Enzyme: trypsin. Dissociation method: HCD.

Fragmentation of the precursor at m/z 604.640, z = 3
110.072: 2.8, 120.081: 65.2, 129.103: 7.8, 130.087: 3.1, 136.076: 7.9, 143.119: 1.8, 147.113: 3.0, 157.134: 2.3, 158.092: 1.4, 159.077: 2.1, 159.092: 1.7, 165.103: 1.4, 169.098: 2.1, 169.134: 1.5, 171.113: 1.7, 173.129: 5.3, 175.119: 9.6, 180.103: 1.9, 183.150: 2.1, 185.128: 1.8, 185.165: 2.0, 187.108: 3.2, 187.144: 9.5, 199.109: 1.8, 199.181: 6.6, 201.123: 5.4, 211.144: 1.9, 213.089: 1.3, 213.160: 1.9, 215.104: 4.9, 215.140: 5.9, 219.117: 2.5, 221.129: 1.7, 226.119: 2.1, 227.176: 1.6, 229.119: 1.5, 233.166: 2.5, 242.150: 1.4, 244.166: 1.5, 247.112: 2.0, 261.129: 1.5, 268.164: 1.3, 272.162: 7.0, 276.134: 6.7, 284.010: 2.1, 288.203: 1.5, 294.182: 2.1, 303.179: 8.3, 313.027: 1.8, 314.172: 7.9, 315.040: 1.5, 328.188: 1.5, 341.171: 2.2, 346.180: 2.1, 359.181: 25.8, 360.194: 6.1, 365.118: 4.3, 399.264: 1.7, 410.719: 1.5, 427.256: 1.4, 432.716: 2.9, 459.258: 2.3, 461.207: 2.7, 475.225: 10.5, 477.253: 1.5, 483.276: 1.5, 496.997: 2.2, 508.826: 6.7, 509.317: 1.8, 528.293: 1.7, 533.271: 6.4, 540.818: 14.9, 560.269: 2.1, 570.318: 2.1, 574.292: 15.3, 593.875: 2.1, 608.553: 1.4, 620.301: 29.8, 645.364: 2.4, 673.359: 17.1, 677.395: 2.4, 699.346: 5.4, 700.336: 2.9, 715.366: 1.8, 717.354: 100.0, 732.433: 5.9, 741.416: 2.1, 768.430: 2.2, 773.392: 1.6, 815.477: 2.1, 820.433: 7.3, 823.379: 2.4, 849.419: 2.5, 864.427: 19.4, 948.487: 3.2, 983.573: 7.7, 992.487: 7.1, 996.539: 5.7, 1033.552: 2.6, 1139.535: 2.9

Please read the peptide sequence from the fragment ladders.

Precursor m/z 604.640 at 3+ works out to 1810.898 Da neutral mass.

Start at 19.018 (water plus a proton) and follow the y series from the C-terminus:
y1 175.119: +156.101 = R
y2 303.179: +128.060 = Q
y4 533.271: +230.092 = a gap that could be E + T, or M + V
y5 620.301: +87.030 = S
y6 717.354: +97.053 = P
y7 864.427: +147.073 = F
y8 992.487: +128.060 = Q
Subtract the last y ion from the whole peptide (MH+): 819.42 = a gap, not read here

b ions: N-terminus first, starting mass one proton (1.007):
b2 215.104: +214.097 = a gap that could be D + V
b3 314.172: +99.068 = V
b4 427.256: +113.084 = L/I
b5 574.292: +147.036 = M(+15.99)
b6 673.359: +99.067 = V
b7 820.433: +147.074 = F
b8 948.487: +128.054 = Q

Result: [gap 214.097]VLM[+15.9949]VFQFPS[gap 230.092]QR, incomplete where a mass is shown. L = Leu or Ile.

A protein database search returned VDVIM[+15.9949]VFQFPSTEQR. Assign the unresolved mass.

- VD: calculated 214.095, observed 214.097
- TE: calculated 230.090, observed 230.092
Total: 1810.892 Da calculated, 1810.898 Da from the precursor.

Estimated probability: 0.99
Explained peaks: y1 +R = 175.119 | y2 +Q = 303.179 | y4 +TE = 533.271 | y5 +S = 620.301 | y6 +P = 717.354 | y6^2 = 359.181 | y7 +F = 864.427 | y7^2 = 432.716 | y8 +Q = 992.487 | b2 +VD = 215.104 | b3 +V = 314.172 | b4 +I = 427.256 | b5 +M[+15.9949] = 574.292 | b6 +V = 673.359 | b7 +F = 820.433 | b8 +Q = 948.487 | y1-NH3 = 158.092 | y6-H2O = 699.346 | y6-NH3 = 700.336 | a2 = 187.108 | a4 = 399.264 | a6 = 645.364 | int VI-CO = 185.165 | int VI = 213.160 | int M[+15.9949]V-CO = 219.117 | int M[+15.9949]V = 247.112 | int IM[+15.9949] = 261.129 | int FQ = 276.134 | int DVI = 328.188 | int VIM[+15.9949] = 360.194 | int DVIM[+15.9949] = 475.225 | imm F = 120.081